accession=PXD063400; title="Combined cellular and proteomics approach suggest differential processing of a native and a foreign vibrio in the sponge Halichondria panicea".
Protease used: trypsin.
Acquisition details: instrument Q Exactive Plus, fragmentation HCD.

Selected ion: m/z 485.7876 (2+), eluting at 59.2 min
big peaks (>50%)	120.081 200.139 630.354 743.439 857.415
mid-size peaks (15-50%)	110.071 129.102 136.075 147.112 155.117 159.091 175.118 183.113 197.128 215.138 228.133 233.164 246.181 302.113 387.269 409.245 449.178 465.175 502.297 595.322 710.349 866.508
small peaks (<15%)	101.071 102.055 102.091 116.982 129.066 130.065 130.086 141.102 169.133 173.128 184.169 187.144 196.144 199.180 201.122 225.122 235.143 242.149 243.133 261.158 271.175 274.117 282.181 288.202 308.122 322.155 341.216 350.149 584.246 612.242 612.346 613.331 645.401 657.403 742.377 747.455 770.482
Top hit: NLLQDVIR
P(correct): 0.30
Runners-up: NLIQDVLR (confidence 0.30); NLLQDVLR (confidence 0.30)
Mass alone cannot separate the I and L versions.
Measured neutral mass: 969.561 Da
Fragment matches (top candidate): y1 (175.118), y2 (288.202), y3 (387.269), y4 (502.297), y5 (630.354), y6 (743.439), b2 (228.133), b3 (341.216), y2-NH3 (271.175), y5-H2O (612.346), y5-NH3 (613.331), a2 (200.139), immonium Q (101.071)